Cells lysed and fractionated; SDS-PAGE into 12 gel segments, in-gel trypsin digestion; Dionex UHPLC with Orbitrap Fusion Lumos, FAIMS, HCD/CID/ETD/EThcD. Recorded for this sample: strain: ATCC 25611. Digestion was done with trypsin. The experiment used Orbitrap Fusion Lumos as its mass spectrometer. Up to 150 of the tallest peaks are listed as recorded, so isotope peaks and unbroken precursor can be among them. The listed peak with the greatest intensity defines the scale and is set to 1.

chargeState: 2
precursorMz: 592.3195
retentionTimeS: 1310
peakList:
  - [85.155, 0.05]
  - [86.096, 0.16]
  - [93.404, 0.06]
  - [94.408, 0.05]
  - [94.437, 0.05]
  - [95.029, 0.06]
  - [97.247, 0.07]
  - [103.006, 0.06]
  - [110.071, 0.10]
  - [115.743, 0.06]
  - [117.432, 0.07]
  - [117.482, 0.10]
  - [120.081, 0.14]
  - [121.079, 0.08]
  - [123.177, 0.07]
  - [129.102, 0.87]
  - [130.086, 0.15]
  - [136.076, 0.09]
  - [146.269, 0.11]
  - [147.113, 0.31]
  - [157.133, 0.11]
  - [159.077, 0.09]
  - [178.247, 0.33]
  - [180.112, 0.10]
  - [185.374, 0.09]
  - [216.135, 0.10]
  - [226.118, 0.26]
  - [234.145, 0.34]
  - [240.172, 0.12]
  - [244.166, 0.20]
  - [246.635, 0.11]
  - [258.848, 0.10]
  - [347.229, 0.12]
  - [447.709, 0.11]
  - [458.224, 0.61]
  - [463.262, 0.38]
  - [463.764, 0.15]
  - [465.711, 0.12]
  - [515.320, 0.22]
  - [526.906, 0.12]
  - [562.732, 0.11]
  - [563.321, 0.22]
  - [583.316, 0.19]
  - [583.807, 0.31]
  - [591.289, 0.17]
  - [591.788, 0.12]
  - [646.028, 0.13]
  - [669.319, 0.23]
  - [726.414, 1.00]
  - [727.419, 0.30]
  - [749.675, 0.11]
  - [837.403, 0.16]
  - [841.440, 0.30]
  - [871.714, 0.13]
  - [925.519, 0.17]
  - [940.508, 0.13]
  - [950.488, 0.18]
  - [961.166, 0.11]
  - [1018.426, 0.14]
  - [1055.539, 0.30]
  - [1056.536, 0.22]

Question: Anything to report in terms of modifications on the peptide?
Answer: No, none.

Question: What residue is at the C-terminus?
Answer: Lysine, symbol K.

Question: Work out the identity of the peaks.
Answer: 147.113 y1 | 234.145 y2 | 347.229 y3 | 515.320 y5 | 726.414 y7 | 841.440 y8 | 940.508 y9 | 1055.539 y10 | 458.224 b4 | 669.319 b6 | 837.403 b8 | 950.488 b9 | 129.102 y1-H2O | 130.086 y1-NH3 | 226.118 b2-H2O | 216.135 a2 | 583.316 precursor-H2O^2+ | 583.807 precursor-NH3^2+ | 86.096 Imm-L/I | 727.419 y7 M+1 | 1056.536 y10 M+1

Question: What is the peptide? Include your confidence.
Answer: KDVDPNPALSK
Confidence in the match: 0.99
Other possibilities: none close

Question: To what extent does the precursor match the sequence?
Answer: Expected m/z 592.3195; deviation 0.0 ppm.

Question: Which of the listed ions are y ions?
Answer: y1, y2, y3, y5, y7, y8, y9 and y10.

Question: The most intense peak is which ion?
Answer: m/z 726.414 = y7; the last 7 residues (PNPALSK), charge 1+.